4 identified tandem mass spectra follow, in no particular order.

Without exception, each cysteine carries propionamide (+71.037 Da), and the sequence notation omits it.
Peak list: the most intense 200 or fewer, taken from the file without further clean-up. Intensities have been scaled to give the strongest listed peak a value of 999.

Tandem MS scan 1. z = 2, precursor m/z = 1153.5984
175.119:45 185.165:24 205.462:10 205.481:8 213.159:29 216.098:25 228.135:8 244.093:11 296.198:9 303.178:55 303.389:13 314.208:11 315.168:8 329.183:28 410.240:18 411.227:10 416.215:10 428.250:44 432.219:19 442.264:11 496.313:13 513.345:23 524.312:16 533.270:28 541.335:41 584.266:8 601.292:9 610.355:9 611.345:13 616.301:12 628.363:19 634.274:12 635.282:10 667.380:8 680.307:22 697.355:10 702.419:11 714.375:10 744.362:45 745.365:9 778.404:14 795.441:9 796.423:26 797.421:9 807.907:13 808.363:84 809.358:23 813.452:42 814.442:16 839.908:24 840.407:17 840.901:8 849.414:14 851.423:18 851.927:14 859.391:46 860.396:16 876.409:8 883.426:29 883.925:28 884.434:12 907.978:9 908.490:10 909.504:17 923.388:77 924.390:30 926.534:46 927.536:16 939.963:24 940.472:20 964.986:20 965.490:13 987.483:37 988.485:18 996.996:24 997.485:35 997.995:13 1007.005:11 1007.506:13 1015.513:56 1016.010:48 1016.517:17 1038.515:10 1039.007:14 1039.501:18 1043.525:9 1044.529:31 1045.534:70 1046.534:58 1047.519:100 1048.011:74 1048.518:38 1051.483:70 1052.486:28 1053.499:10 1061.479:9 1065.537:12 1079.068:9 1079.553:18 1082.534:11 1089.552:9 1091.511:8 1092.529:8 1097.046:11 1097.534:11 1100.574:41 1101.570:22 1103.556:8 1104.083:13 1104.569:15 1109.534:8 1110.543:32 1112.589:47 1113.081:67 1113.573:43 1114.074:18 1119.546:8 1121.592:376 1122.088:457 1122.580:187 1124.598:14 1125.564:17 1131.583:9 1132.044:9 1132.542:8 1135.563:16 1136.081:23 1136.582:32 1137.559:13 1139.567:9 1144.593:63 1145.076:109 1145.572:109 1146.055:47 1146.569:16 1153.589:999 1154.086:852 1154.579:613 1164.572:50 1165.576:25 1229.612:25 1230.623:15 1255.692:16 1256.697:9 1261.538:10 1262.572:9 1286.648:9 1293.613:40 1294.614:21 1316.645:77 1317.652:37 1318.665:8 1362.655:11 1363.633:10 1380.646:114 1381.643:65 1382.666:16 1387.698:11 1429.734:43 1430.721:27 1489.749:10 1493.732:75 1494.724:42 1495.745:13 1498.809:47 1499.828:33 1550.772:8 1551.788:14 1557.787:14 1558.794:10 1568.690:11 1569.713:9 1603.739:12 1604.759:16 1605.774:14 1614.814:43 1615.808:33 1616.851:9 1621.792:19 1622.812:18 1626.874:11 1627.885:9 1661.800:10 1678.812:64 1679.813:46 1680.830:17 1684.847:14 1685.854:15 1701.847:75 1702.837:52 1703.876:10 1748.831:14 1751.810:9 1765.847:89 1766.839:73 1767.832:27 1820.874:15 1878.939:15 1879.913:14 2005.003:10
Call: LVTNLSGQLSELKDQM[+15.9949]TEQR
P(correct): 90%
Other candidates: none
Formula: C95H164N28O36S
Stretches of unproven order: none
Ions assigned: 1153.589 prec++, 1154.086 prec++ 13C, 1154.579 prec++ 13C2, 1122.088 prec-CH4SO++ 13C, 1121.592 prec-CH4SO++, 1122.580 prec-CH4SO++ 13C2, 1380.646 y(11)+, 1145.572 prec-NH3++ 13C, 1145.076 prec-NH3++, 1047.519 y(18)++, 1765.847 y(15)+, 808.363 y(6)+, 923.388 y(7)+, 1316.645 y(11)-CH4SO+, 1493.732 y(12)+, 1701.847 y(15)-CH4SO+, 1766.839 y(15)+ 13C, 1051.483 y(8)+, 1381.643 y(11)+ 13C, 1678.812 y(14)+, 1144.593 prec-H2O++, 1015.513 y(18)-CH4SO++, 303.178 y(2)+, 1702.837 y(15)-CH4SO+ 13C, 1164.572 y(9)+, 1016.010 y(18)-CH4SO++ 13C, 1498.809 b(14)+, 859.391 y(7)-CH4SO+, 1679.813 y(14)+ 13C, 926.534 b(9)+, 744.362 y(6)-CH4SO+, 175.119 y(1)+, 428.250 b(4)+, 1614.814 y(14)-CH4SO+, 1429.734 y(12)-CH4SO+, 1494.724 y(12)+ 13C, 813.452 b(8)+, 1100.574 y(9)-CH4SO+, 541.335 b(5)+, 1293.613 y(10)+, 1317.652 y(11)-CH4SO+ 13C, 987.483 y(8)-CH4SO+, 1615.808 y(14)-CH4SO+ 13C, 924.390 y(7)+ 13C, 213.159 b(2)+, 883.426 y(15)++, 329.183 internal-TNL, 883.925 y(15)++ 13C, 533.270 y(4)+, 1052.486 y(8)+ 13C, 1767.832 y(15)+ 13C2, 796.423 b(8)-NH3+, 1165.576 y(9)+ 13C, 1229.612 y(10)-CH4SO+, 216.098 internal-TN, 839.908 y(14)++, 939.963 y(16)++, 185.165 a(2)+, 996.996 y(17)++, 513.345 a(5)+, 680.307 y(5)+, 1101.570 y(9)-CH4SO+ 13C, 1294.614 y(10)+ 13C, 940.472 y(16)++ 13C, 964.986 y(17)-CH4SO++, 628.363 b(6)+, 1621.792 y(13)+, 432.219 y(3)+, 988.485 y(8)-CH4SO+ 13C, 410.240 b(4)-H2O+, 851.423 y(15)-CH4SO++, 1039.501 y(18)-H2O++ 13C2, 1016.517 y(18)-CH4SO++ 13C2, 909.504 b(9)-NH3+, 1680.830 y(14)+ 13C2, 840.407 y(14)++ 13C, 860.396 y(7)-CH4SO+ 13C, 524.312 b(5)-NH3+, 927.536 b(9)+ 13C, 1255.692 b(12)+, 1604.759 y(13)-NH3+, 1230.623 y(10)-CH4SO+ 13C, 1878.939 y(16)+, 851.927 y(15)-CH4SO++ 13C, 1605.774 y(13)-NH3+ 13C, 1124.598 b(11)-H2O+, 1557.787 y(13)-CH4SO+, 1748.831 y(15)-NH3+, 1039.007 y(18)-H2O++ 13C, 611.345 b(6)-NH3+, 965.490 y(17)-CH4SO++ 13C, 807.907 y(14)-CH4SO++, 884.434 y(15)++ 13C2, 1097.046 y(19)++, 244.093 internal-DQ, 314.208 b(3)+, 1626.874 b(15)+, 411.227 b(4)-NH3+, 1661.800 y(14)-NH3+, 1363.633 y(11)-NH3+, 416.215 internal-TNLS, 1038.515 y(18)-H2O++, 1053.499 y(8)+ 13C2, 1558.794 y(13)-CH4SO+ 13C, 745.365 y(6)-CH4SO+ 13C, 1627.885 b(15)+ 13C, 795.441 b(8)-H2O+, 610.355 b(6)-H2O+, 1256.697 b(12)+ 13C, 797.421 b(8)-NH3+ 13C, 296.198 b(3)-H2O+, 840.901 y(14)++ 13C2, 667.380 b(7)-H2O+, 1318.665 y(11)-CH4SO+ 13C2, 315.168 internal-VTN, 228.135 internal-NL

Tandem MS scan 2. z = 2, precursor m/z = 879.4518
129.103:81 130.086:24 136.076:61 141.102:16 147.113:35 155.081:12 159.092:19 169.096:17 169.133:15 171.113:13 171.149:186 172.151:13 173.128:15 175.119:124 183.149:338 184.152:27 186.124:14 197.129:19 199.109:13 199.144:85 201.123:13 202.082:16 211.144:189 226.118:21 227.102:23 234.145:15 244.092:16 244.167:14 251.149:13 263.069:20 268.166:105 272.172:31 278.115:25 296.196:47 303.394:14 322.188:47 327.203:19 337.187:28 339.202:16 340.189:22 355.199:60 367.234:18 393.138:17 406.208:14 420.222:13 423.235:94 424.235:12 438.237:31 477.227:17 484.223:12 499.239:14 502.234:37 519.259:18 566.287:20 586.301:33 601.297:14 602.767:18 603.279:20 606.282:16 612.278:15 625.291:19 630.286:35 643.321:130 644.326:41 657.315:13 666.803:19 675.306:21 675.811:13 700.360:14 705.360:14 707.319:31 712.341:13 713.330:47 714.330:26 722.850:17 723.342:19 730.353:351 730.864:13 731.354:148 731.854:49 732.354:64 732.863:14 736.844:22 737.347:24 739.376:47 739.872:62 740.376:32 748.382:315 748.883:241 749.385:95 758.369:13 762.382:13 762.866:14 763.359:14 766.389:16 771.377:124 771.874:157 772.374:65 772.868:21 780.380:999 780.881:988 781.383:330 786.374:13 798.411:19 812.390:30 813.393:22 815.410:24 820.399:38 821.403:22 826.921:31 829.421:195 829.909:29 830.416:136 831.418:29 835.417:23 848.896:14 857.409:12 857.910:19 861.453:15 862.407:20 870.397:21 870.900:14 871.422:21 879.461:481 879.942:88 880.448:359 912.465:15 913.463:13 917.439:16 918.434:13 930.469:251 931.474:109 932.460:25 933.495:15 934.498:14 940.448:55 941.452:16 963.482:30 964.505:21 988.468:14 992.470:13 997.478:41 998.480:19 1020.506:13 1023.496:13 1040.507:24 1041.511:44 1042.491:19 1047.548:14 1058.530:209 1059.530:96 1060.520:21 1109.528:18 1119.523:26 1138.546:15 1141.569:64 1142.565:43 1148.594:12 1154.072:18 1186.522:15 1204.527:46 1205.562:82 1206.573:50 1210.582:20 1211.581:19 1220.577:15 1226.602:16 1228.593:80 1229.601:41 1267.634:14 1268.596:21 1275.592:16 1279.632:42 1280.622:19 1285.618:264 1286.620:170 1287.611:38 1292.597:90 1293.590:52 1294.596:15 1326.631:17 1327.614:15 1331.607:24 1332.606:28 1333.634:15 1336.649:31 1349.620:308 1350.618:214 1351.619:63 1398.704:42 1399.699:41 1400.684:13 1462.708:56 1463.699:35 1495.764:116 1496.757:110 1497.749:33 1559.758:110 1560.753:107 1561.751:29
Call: VVPLGSM[+15.9949]QTVSGYTFR
P(correct): 99%
Other candidates: none
Formula: C78H124N20O24S
Stretches of unproven order: none
Ions assigned: 780.380 y(14)++, 780.881 y(14)++ 13C, 730.353 y(6)+, 183.149 internal-PL-CO, 781.383 y(14)++ 13C2, 748.382 y(14)-CH4SO++, 1349.620 y(12)+, 1285.618 y(12)-CH4SO+, 930.469 y(8)+, 748.883 y(14)-CH4SO++ 13C, 1350.618 y(12)+ 13C, 1058.530 y(9)+, 829.421 y(7)+, 211.144 internal-PL, 171.149 a(2)+, 1286.620 y(12)-CH4SO+ 13C, 771.874 y(14)-NH3++, 731.354 y(6)+ 13C, 643.321 y(5)+, 175.119 y(1)+, 771.377 y(14)-H2O++, 1495.764 y(14)-CH4SO+, 1559.758 y(14)+, 1496.757 y(14)-CH4SO+ 13C, 931.474 y(8)+ 13C, 1560.753 y(14)+ 13C, 268.166 internal-PLG, 1059.530 y(9)+ 13C, 749.385 y(14)-CH4SO++ 13C2, 423.235 y(3)+, 1292.597 y(11)+, 199.144 b(2)+, 1205.562 y(10)+, 1228.593 y(11)-CH4SO+, 772.374 y(14)-NH3++ 13C, 732.354 y(6)+ 13C2, 1141.569 y(10)-CH4SO+, 1351.619 y(12)+ 13C2, 136.076 immonium Y, 355.199 internal-PLGS, 1462.708 y(13)+, 1293.590 y(11)+ 13C, 1206.573 y(10)+ 13C, 322.188 y(2)+, 713.330 y(6)-NH3+, 296.196 b(3)+, 1041.511 y(9)-NH3+, 1142.565 y(10)-CH4SO+ 13C, 1398.704 y(13)-CH4SO+, 1229.601 y(11)-CH4SO+ 13C, 1399.699 y(13)-CH4SO+ 13C, 644.326 y(5)+ 13C, 502.234 internal-PLGSM[+15.9949], 1463.699 y(13)+ 13C, 1497.749 y(14)-CH4SO+ 13C2, 586.301 y(4)+, 812.390 y(7)-NH3+, 1561.751 y(14)+ 13C2, 829.909 y(15)++, 1332.606 y(12)-H2O+ 13C, 184.152 internal-PL-CO 13C, 714.330 y(6)-NH3+ 13C, 1331.607 y(12)-H2O+, 1040.507 y(9)-H2O+, 813.393 y(7)-NH3+ 13C, 675.306 y(12)++, 603.279 y(10)++, 666.803 y(12)-NH3++, 723.342 y(13)-NH3++, 197.129 internal-VP, 367.234 internal-VPLG, 722.850 y(13)-H2O++, 1294.596 y(11)+ 13C2, 169.133 internal-VP-CO, 173.128 internal-TV-CO, 406.208 y(3)-NH3+, 171.113 internal-LG, 675.811 y(12)++ 13C, 172.151 a(2)+ 13C, 201.123 internal-TV, 712.341 y(6)-H2O+, 424.235 y(3)+ 13C

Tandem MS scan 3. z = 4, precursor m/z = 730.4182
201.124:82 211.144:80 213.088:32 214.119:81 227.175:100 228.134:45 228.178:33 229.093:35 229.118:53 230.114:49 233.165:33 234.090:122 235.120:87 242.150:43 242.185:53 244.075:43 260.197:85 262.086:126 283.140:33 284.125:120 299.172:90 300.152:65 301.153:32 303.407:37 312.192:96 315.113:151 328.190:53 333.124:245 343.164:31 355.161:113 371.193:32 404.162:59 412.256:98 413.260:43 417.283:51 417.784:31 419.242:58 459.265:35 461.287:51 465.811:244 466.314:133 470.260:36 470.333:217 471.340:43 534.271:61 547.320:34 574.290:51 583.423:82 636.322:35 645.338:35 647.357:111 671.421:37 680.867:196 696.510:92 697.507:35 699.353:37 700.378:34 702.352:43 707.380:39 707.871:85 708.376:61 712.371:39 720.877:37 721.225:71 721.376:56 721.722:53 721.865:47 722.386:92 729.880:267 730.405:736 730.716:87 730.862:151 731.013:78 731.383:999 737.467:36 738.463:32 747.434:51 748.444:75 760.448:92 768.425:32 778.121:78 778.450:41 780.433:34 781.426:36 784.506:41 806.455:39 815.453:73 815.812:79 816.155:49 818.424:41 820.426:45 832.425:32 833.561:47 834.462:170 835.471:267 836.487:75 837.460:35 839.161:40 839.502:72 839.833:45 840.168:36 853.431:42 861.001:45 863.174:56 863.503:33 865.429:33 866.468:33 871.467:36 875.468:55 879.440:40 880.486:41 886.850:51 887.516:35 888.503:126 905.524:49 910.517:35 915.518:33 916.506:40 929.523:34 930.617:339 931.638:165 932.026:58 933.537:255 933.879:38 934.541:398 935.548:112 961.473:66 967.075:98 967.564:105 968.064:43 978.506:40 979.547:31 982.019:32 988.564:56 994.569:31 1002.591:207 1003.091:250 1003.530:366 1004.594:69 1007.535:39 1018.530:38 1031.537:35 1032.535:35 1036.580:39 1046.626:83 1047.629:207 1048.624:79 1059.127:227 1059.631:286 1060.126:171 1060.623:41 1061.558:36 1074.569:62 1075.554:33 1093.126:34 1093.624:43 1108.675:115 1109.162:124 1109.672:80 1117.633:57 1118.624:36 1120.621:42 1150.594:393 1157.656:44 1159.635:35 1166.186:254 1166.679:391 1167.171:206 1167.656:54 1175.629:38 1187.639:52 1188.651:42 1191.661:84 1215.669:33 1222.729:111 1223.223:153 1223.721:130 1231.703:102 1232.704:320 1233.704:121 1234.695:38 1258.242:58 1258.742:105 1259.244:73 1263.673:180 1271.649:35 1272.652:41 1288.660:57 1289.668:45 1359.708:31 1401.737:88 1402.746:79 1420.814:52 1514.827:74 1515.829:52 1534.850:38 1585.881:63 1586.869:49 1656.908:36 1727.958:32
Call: CSAAALDVLANVYRDELLPHILPLLK
P(correct): 90%
Other candidates: none
Formula: C133H220N34O37S
Stretches of unproven order: N11-L18, P23-L24, L25-K26
Ions assigned: 1166.679 y(20)++ 13C, 930.617 y(8)+, 1059.631 y(18)++ 13C, 1166.186 y(20)++, 1003.091 y(17)++ 13C, 333.124 b(3)+, 465.811 y(8)++, 1059.127 y(18)++, 470.333 y(4)+, 1002.591 y(17)++, 1167.171 y(20)++ 13C2, 1060.126 y(18)++ 13C2, 1223.223 y(21)++ 13C, 315.113 b(3)-H2O+, 466.314 y(8)++ 13C, 1223.721 y(21)++ 13C2, 262.086 b(2)+, 234.090 a(2)+, 1108.675 y(19)++, 1222.729 y(21)++, 1258.742 y(22)++ 13C, 967.075 y(16)++, 696.510 y(6)+, 299.172 internal-LAN, 260.197 y(2)+, 583.423 y(5)+, 214.119 internal-AAA, 1259.244 y(22)++ 13C2, 839.502 y(22)+++ 13C, 534.271 internal-VYRD, 404.162 b(4)+, 1258.242 y(22)++, 419.242 internal-VYR, 328.190 internal-LDV, 242.185 y(2)-H2O+, 417.283 y(7)++, 461.287 internal-LLPH, 230.114 internal-SAA, 833.561 y(7)+, 839.833 y(22)+++ 13C2, 1157.656 y(20)-NH3++, 471.340 y(4)+ 13C, 244.075 b(2)-H2O+, 1060.623 y(18)++ 13C3, 839.161 y(22)+++, 840.168 y(22)+++ 13C3, 915.518 y(25)+++, 301.153 internal-SAAA, 371.193 internal-AALD, 417.784 y(7)++ 13C

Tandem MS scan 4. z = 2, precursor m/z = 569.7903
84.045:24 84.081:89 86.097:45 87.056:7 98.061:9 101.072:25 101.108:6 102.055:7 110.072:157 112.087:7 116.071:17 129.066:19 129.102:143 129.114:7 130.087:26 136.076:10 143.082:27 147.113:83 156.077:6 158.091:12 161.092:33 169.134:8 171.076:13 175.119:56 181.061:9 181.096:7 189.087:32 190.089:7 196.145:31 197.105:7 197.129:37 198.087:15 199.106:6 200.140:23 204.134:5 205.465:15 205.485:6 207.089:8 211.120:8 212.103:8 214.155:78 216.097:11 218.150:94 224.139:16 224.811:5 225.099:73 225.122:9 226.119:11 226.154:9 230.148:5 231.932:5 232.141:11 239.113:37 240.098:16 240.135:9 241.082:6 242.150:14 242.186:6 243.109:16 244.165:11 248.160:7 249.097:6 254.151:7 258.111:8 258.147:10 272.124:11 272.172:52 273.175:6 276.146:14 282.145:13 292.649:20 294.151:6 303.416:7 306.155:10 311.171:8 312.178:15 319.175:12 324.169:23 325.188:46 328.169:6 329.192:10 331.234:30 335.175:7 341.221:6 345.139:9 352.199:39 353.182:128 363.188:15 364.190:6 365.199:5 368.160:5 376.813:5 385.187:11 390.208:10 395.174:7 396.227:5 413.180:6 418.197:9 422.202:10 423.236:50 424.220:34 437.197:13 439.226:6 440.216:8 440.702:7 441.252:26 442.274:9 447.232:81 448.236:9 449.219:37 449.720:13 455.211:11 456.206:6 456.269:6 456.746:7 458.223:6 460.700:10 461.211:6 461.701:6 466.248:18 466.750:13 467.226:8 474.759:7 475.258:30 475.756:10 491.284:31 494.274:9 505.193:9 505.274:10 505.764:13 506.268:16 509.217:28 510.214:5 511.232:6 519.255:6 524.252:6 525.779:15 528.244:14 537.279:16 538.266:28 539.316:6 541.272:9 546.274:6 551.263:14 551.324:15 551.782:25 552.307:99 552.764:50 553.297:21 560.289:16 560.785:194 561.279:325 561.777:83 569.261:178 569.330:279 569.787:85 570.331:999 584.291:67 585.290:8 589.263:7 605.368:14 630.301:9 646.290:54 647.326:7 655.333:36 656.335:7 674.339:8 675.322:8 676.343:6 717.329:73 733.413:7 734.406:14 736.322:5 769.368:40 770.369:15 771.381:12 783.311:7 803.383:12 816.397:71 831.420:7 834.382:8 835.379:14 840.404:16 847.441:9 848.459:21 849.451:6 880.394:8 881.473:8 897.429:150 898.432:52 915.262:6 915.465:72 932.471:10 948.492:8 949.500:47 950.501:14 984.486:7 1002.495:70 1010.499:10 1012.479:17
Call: QIGANAHGAGSR
P(correct): 99%
Other candidates: none
Formula: C45H75N19O16
Stretches of unproven order: none
Ions assigned: 561.279 prec-NH3++, 560.785 prec-H2O++, 110.072 immonium H, 897.429 y(10)+, 353.182 b(4)-NH3+, 569.787 prec++, 561.777 prec-NH3++ 13C, 447.232 y(5)+, 214.155 a(2)+, 584.291 y(6)+, 175.119 y(1)+, 898.432 y(10)+ 13C, 86.097 immonium L/I, 769.368 y(8)+, 352.199 b(4)-H2O+, 449.219 y(10)++, 655.333 y(7)+, 538.266 b(6)-NH3+, 101.072 a(1)+, 84.045 immonium Q-NH3, 292.649 y(6)++, 129.066 internal-GA, 466.248 b(5)-H2O+, 537.279 b(6)-H2O+, 840.404 y(9)+, 224.139 b(2)-H2O+, 506.268 y(11)++ 13C, 243.109 internal-GAN, 198.087 internal-AGS-H2O, 770.369 y(8)+ 13C, 242.150 b(2)+, 282.145 b(3)-NH3+, 505.764 y(11)++, 449.720 y(10)++ 13C, 803.383 b(9)-NH3+, 319.175 y(3)+, 158.091 y(1)-NH3+, 216.097 internal-AGS, 385.187 y(8)++, 1010.499 y(11)+, 390.208 y(4)+, 225.122 b(2)-NH3+, 448.236 y(5)+ 13C, 467.226 b(5)-NH3+, 440.216 y(10)-H2O++, 585.290 y(6)+ 13C, 675.322 b(7)-NH3+, 880.394 y(10)-NH3+, 674.339 b(7)-H2O+, 87.056 immonium N, 129.114 immonium R, 440.702 y(10)-NH3++, 656.335 y(7)+ 13C, 112.087 immonium R-NH3, 328.169 y(7)++, 439.226 b(10)++

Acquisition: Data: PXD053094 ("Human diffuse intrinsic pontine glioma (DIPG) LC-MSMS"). Sample: Homo sapiens. Sample details: material: anti-Flag immunoprecipitate from whole-cell lysate; extract: Flag affinity pull-down, SDS-PAGE gel bands. Digestion protease: trypsin. MS/MS on Q Exactive HF, fragmentation by HCD.